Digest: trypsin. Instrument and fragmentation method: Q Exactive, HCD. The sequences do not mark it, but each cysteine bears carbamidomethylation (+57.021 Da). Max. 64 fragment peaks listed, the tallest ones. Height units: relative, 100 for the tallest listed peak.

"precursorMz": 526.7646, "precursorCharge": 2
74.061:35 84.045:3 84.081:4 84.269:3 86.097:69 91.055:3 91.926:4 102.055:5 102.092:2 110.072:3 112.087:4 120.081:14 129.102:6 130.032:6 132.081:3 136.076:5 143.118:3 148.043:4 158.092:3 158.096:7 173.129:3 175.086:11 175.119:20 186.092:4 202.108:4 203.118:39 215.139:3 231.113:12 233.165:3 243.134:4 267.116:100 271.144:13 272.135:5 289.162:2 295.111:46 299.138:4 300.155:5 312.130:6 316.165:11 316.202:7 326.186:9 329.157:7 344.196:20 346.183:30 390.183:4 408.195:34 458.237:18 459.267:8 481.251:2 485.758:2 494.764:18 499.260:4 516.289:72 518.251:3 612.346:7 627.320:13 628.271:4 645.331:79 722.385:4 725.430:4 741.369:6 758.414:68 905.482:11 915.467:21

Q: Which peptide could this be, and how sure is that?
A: M(+15.99)FLEGIGNR (prob. 99%)

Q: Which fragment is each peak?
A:
* 84.045 = Imm-E-H2O
* 86.097 = Imm-L/I
* 102.055 = Imm-E
* 112.087 = Imm-R-NH3
* 120.081 = Imm-F
* 158.092 = y1-NH3+
* 175.119 = y1+
* 215.139 = internal-LE-CO
* 231.113 = b2-CH4SO+
* 243.134 = internal-LE
* 267.116 = a2+
* 272.135 = y2-NH3+
* 289.162 = y2+
* 295.111 = b2+
* 300.155 = internal-LEG
* 329.157 = y3-NH3+
* 344.196 = b3-CH4SO+
* 346.183 = y3+
* 390.183 = b3-H2O+
* 408.195 = b3+
* 459.267 = y4+
* 494.764 = parent-CH4SO++
* 499.260 = y5-NH3+
* 516.289 = y5+
* 518.251 = parent-NH3++
* 627.320 = y6-H2O+
* 645.331 = y6+
* 758.414 = y7+
* 905.482 = y8+